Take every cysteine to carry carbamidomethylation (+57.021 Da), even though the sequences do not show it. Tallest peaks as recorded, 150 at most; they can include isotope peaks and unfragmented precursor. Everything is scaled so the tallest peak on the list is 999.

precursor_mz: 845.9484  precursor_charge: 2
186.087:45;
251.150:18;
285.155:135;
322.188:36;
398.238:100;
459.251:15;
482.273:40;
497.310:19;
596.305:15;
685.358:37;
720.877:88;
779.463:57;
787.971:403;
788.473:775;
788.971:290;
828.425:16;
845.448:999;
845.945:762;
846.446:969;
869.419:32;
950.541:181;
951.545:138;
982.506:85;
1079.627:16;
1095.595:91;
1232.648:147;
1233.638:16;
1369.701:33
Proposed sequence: LHAHHLLSEGHANVR
P(correct): 99%
Other possibilities: none
Modifications: none
Calculated mass: 1689.8812 Da
Mass error: +0.6 ppm
Share of listed intensity explained: 44%
From protein: tRNA sulfurtransferase (thiI, Q88CY4)
Organism: Pseudomonas putida
Stretches of unproven order: L1-H2, S8-H11, A12-R15
Explained peaks: 869.42 = y8 | 982.51 = y9 | 1095.60 = y10 | 1369.70 = y12 | 685.36 = y12++ | 720.88 = y13++ | 251.15 = b2 | 322.19 = b3 | 459.25 = b4 | 596.31 = b5 | 1232.65 = b11 | 845.95 = parent++ | 285.16 = ANV internal | 846.45 = parent++ isotope

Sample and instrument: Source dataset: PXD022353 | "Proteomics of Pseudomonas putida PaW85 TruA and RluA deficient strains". Sample species: Pseudomonas putida KT2440. Conditions of this sample: strain: PaW85 (KT2440 isogenic); material: whole cells; genotype: rluA deletion; medium: M9 glucose + casamino acids; time: mid-log phase. The digest was prepared with trypsin. Tandem mass spectra were obtained on LTQ Orbitrap XL.